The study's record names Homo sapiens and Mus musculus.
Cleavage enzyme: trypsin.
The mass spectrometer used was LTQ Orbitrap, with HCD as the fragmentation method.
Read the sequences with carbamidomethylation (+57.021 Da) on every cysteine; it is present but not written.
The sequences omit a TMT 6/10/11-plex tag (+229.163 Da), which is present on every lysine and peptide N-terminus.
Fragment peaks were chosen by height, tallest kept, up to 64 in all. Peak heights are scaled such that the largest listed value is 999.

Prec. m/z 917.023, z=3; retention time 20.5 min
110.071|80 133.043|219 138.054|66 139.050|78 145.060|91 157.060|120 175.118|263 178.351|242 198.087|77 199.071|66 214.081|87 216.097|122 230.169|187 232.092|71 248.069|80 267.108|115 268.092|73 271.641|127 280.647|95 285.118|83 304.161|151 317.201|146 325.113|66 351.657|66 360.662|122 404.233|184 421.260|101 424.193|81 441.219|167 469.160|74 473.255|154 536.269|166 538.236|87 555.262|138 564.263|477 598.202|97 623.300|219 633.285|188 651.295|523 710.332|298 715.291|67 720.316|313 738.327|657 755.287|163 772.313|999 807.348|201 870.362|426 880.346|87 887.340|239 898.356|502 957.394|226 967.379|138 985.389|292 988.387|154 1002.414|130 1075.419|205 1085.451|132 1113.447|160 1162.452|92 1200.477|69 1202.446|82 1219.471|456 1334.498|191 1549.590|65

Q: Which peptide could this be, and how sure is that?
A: SSCSSCSQSGSADGSSTN[Deamidated]GCNHER (prob. 99%)

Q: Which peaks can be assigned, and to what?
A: 110.071 immonium H; 133.043 immonium C(cam); 145.060 int SG; 175.118 y1; 198.087 int SQ-18; 214.081 int SGS-18; 216.097 int SQ; 230.169 intact tag; 232.092 int SGS; 248.069 int SC; 267.108 int HE; 304.161 y2; 317.201 b1; 404.233 b2; 424.193 y3-17; 441.219 y3; 469.160 int GCNH; 536.269 a3; 538.236 y4-17; 555.262 y4; 564.263 b3; 623.300 a4; 633.285 b4-18; 651.295 b4; 710.332 a5; 715.291 y5; 720.316 b5-18; 738.327 b5; 755.287 y6-17; 772.313 y6; 870.362 a6; 880.346 b6-18; 887.340 y7; 898.356 b6; 957.394 a7; 967.379 b7-18; 985.389 b7; 988.387 y8; 1075.419 y9; 1085.451 a8; 1113.447 b8; 1162.452 y10; 1200.477 b9; 1202.446 y11-17; 1219.471 y11; 1334.498 y12; 1549.590 y15

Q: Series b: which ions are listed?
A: b1, b2, b3, b4, b5, b6, b7, b8 and b9.

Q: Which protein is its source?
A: Small G protein signaling modulator 1 (SGSM1, Q2NKQ1, Homo sapiens), residues 509 to 532.

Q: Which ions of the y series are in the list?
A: y1, y2, y3, y4, y5, y6, y7, y8, y9, y10, y11, y12 and y15.